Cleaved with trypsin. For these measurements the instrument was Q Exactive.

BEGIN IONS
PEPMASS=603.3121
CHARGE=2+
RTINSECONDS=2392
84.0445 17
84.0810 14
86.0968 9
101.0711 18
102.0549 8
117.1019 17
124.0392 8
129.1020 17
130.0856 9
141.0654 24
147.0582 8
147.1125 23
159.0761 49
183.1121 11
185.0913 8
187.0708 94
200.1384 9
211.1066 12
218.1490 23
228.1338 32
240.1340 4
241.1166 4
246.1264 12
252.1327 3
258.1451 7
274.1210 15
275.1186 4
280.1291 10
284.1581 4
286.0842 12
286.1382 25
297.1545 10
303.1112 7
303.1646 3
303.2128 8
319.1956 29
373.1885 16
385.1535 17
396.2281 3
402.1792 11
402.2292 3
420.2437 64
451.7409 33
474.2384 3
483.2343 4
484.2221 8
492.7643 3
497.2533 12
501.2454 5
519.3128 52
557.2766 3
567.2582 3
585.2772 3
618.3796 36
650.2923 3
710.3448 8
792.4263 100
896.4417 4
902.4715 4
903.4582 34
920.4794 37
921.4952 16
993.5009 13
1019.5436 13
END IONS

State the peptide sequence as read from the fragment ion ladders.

Converting the precursor at m/z 603.3121 (2+) to neutral mass gives 1204.610 Da.

y ladder as read from the C-terminus, with water plus a proton (19.018) as the base:
y1 147.1125: +128.0947 = K
y2 218.1490: +71.0365 = A
y3 319.1956: +101.0466 = T
y4 420.2437: +101.0481 = T
y5 519.3128: +99.0691 = V
y6 618.3796: +99.0668 = V
y? 792.4263: +174.0467 = possibly S + S
y? 920.4794: +128.0531 = Q
y? 1019.5436: +99.0642 = V
Subtracting the last y ion from MH+: 186.07 = a mass that would fit W, or A + D, or E + G

Start at 1.007 (a proton) and follow the b series from the N-terminus:
b? 187.0708: +186.0635 = a mass that would fit W, or A + D, or E + G
b? 286.1382: +99.0674 = V

Sequence with mass gaps: [186.0635 Da]VQ[174.0467 Da]VVTTAK.

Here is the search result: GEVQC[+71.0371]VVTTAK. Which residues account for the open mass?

Gap 186.0635 -> GE (186.064)
Gap 174.0467 -> C[+71.0371] (174.046)
The whole peptide comes to 1204.612 Da, against 1204.610 measured.

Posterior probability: 90%
Fragment assignments:
792.43 y7
187.07 b2
420.24 y4
519.31 y5
159.08 a2
920.48 y8
618.38 y6
903.46 y8-NH3
451.74 y8-H2O++
228.13 VQ internal
319.20 y3
286.14 b3
218.15 y2
147.11 y1
101.07 imm(Q)
129.10 y1-H2O
84.04 imm(E-H2O)
373.19 C[+71.0371]VV internal
274.12 C[+71.0371]V internal
84.08 imm(K-NH3)
1019.54 y9
246.13 C[+71.0371]V-CO internal
402.18 VQC[+71.0371] internal
130.09 y1-NH3
200.14 y2-H2O
102.05 imm(E)
258.15 a3
303.11 QC[+71.0371] internal
501.25 VQC[+71.0371]V internal
902.47 y8-H2O
275.12 QC[+71.0371]-CO internal
402.23 y4-H2O
474.24 C[+71.0371]VVT internal